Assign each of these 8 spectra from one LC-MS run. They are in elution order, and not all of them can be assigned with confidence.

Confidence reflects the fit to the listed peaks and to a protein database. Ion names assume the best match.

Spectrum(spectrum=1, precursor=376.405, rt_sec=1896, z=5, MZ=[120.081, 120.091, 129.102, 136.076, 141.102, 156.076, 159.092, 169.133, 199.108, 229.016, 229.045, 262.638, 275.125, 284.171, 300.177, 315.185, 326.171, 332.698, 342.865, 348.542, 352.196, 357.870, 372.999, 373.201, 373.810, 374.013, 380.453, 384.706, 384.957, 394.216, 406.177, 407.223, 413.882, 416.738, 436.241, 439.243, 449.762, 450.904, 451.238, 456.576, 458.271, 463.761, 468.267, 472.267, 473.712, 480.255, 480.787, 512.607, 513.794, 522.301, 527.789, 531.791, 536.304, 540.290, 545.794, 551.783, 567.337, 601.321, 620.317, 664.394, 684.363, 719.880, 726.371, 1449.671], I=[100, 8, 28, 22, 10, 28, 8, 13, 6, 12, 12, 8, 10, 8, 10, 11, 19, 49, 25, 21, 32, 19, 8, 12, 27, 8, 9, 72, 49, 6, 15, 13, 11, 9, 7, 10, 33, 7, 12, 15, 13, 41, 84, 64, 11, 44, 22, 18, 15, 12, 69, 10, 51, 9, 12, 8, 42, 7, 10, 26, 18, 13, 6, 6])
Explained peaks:
  480.255 y11+++
  156.076 y1
  326.171 b3-NH3
  684.363 y10++
  512.607 y12+++
  456.576 y10+++
  719.880 y11++
  373.201 parent-NH3^5 M+1
  413.882 y9+++
  620.317 y9++
  540.290 y4
  372.999 parent-NH3^5
  159.092 imm(W)
  726.371 y5
Assignment: KVDPAKDRELWVREH (prob. 0.90)
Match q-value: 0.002 | From protein: Growth arrest-specific protein 7 (GAS7, O60861)

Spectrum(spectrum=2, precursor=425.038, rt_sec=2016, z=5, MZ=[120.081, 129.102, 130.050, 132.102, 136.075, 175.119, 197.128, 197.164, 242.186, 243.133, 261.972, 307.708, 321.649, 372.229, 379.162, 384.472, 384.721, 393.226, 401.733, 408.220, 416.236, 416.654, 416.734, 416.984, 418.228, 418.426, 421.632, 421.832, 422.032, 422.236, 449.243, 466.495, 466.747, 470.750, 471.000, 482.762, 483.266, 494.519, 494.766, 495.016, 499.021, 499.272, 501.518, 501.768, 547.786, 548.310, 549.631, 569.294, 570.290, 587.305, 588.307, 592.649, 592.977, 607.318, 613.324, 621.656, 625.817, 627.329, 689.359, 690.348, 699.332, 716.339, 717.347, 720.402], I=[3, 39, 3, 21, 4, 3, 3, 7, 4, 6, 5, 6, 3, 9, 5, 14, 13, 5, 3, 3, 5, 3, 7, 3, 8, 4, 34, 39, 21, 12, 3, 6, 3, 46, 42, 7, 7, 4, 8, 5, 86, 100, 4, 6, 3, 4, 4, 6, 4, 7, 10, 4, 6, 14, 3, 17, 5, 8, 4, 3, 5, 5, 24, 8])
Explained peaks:
  421.832 parent-NH3^5 M+1
  421.632 parent-NH3^5
  422.032 parent-NH3^5 M+2
  422.236 parent-NH3^5 M+3
  372.229 y6++
  627.329 y15+++
  587.305 b5
  569.294 b5-H2O
  307.708 y5++
  242.186 b2
  175.119 y1
Assignment: KLSEENRHLRDEGLRLR (prob. 0.90)
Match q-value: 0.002 | From protein: Vesicle-associated membrane protein-associated protein A (VAPA, Q9P0L0)

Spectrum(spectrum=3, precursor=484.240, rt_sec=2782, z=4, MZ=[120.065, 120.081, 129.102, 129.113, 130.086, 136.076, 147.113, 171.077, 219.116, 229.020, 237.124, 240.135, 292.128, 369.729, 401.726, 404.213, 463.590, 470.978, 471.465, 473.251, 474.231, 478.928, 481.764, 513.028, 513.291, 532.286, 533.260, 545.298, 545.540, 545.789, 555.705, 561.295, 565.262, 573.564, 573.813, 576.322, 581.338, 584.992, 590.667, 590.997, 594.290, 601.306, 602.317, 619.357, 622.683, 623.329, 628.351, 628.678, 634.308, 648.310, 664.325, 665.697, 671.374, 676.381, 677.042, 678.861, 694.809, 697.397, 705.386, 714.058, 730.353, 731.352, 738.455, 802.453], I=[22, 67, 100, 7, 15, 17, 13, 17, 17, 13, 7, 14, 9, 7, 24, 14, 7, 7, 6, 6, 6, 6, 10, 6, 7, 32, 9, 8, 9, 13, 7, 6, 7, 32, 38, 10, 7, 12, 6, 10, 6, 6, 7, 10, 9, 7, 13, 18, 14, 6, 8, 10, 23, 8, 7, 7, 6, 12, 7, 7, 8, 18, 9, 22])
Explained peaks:
  120.081 imm(F)
  120.065 y1
  676.381 y6
  565.262 b9++
Assignment: KVEEHEETFEEKLVST (prob. 0.60)

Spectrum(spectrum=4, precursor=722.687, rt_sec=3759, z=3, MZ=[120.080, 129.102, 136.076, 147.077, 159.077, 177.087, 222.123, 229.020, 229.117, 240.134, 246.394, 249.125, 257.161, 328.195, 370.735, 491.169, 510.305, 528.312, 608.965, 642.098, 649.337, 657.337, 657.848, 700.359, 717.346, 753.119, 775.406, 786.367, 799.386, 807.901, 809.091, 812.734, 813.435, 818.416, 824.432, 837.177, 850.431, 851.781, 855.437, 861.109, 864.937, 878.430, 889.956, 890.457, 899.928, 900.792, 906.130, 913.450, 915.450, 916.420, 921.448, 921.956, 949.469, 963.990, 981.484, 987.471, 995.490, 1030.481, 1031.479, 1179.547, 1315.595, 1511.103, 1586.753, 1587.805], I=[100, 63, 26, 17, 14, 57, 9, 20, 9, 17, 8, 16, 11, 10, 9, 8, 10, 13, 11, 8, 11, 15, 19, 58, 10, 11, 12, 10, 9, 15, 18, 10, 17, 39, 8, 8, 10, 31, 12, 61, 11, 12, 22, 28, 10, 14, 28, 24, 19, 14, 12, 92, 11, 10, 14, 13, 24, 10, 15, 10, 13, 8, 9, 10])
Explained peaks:
  120.080 b2-H2O++
  921.956 b17++
  700.359 b7
  177.087 y2
  995.490 b18++
  913.450 b17-NH3++
  813.435 b8
  240.134 b2-NH3
  657.337 b12++
  807.901 b15++
  159.077 y2-H2O
  528.312 b5
  855.437 b16-H2O++
  257.161 b2
  328.195 b3
  510.305 b5-H2O
  799.386 b15-NH3++
Assignment: KQATVGDINTERPGM(+15.99)LDFTG (prob. 0.90)
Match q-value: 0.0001 | From protein: Acyl-CoA-binding protein (DBI, P07108)

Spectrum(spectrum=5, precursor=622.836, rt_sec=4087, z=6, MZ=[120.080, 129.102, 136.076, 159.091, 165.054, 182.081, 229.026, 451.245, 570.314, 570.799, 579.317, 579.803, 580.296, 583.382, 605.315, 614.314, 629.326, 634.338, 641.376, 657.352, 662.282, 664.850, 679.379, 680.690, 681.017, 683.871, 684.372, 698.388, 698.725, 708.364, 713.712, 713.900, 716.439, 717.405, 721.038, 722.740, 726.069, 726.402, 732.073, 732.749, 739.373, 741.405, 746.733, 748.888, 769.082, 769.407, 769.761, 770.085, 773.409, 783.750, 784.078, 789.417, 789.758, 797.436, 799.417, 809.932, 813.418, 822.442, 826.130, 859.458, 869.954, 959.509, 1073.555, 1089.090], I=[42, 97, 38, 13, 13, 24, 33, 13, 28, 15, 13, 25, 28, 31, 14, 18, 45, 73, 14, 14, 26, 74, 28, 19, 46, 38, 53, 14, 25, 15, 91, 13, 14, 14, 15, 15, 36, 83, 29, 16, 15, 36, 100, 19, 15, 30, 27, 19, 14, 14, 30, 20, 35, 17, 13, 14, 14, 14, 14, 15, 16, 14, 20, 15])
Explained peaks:
  746.733 y19+++
  713.712 y18+++
  726.402 b18+++
  664.850 y11++
  634.338 b10++
  684.372 b11++ M+1
  629.326 y10++
  120.080 b2-H2O++
  683.871 b11++
  789.758 y20+++ M+1
  769.407 y13-H2O++
  570.314 b9++
  579.803 y9++
  789.417 y20+++
  680.690 y17+++
  797.436 b13++
  769.082 b19+++
  570.799 y9-H2O++
  1089.090 b18++
  822.442 y21+++
  451.245 y7++
Assignment: KQQIEEQRVQVQVVERAQQVAVQEQEIARRE (prob. 0.90)
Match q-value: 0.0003 | From protein: Flotillin-1 (FLOT1, O75955)

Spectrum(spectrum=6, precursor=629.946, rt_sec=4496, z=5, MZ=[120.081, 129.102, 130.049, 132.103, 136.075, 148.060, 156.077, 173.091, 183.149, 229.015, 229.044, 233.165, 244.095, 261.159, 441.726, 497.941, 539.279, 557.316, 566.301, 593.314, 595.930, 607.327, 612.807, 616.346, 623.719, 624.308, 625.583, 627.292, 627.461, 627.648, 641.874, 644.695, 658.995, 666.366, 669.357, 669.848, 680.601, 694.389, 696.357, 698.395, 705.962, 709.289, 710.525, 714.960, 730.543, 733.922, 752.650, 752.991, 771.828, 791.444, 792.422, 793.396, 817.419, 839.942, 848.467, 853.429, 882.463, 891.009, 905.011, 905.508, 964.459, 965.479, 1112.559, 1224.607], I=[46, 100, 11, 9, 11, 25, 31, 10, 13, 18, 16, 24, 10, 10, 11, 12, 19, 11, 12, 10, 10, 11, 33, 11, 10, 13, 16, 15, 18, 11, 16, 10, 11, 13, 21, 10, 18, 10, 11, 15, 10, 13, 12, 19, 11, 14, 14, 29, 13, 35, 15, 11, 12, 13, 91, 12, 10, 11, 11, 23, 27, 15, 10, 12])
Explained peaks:
  848.467 b15++
  120.081 imm(F)
  791.444 b14++
  612.807 y10++
  964.459 y8
  148.060 y1
  905.508 b16++ M+1
  669.357 y11++
  539.279 y9++
  641.874 b11++
  733.922 b13++
  839.942 b15-NH3++
  1224.607 y10
  905.011 b16++
  130.049 y1-H2O
Assignment: KNNVRRQATTIIADNIIFLSDQTKEKE (prob. 0.90)
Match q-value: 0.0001 | From protein: Single-stranded DNA-binding protein, mitochondrial (SSBP1, Q04837)

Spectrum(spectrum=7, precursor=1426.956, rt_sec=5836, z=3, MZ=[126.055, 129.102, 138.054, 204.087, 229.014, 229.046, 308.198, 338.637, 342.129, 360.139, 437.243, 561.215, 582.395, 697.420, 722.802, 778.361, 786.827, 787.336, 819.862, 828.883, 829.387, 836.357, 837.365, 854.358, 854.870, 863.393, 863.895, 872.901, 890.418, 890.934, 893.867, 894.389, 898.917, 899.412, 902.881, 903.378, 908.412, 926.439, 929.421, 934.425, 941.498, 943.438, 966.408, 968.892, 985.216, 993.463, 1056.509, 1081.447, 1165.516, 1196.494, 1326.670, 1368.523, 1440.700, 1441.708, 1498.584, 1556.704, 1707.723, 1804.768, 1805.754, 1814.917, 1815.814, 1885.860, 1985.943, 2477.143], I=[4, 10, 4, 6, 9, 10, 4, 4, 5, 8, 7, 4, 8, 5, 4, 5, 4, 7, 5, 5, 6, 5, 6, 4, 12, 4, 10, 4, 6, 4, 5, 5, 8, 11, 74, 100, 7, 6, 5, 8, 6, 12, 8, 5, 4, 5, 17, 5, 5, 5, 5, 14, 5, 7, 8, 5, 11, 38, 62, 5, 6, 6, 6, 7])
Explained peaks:
  903.378 y16++ M+1
  902.881 y16++
  1804.768 y16
  1056.509 b10
  1368.523 y12
  943.438 b19++
  899.412 b18-NH3++
  1707.723 y15
  863.895 b17-NH3++
  360.139 int. TEE
  966.408 y8
  934.425 b19-H2O++
  898.917 b18-H2O++
  582.395 b6
  437.243 int. PPLE
  1441.708 b14 M+1
  1885.860 b19
  941.498 b9
  829.387 b16++ M+1
  778.361 b15++
  1196.494 y10
  1081.447 y9
  828.883 b16++
  893.867 y16-H2O++
  697.420 b7
  342.129 int. TEE-H2O
  1440.700 b14
  308.198 int. PPL
  863.393 b17-H2O++
  854.358 y15++
Assignment: KLGLGIDEDDPTADDTSAAVTEEMPPLEGDDDTSRMEEVD (prob. 0.90)
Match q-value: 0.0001 | From protein: Heat shock protein HSP 90-alpha (HSP90AA1, P07900)

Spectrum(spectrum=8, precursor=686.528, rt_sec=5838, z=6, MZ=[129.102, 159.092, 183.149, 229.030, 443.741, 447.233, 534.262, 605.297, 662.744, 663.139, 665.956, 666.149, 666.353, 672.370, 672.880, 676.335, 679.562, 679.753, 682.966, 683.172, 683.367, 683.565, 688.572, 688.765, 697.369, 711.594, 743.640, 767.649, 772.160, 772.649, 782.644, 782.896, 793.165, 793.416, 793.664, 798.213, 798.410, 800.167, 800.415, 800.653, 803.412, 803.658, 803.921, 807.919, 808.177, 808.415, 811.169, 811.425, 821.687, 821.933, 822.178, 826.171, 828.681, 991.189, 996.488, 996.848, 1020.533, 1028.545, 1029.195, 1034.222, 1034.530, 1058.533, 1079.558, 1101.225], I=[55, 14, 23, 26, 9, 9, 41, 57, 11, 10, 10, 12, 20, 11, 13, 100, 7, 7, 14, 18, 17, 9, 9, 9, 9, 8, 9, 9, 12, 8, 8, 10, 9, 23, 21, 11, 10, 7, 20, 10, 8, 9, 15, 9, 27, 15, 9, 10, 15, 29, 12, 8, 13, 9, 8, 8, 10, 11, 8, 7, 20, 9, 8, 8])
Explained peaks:
  676.335 y7
  605.297 y6
  534.262 y5
  159.092 imm(W)
  447.233 y4
  991.189 b24+++
  443.741 y9++
Assignment: KLADSLRLQQLFRDVEDEETWIREKEPIAASTNRG (prob. 0.60)

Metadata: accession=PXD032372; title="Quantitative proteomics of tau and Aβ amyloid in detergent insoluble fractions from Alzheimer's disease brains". Species sampled: Homo sapiens. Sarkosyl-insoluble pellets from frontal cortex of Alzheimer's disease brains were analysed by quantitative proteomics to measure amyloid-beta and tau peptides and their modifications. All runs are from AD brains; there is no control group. The sample: material: frontal cortex; clinical group: Alzheimer's disease. Digested with Lys-N. Setup: Orbitrap Eclipse, HCD.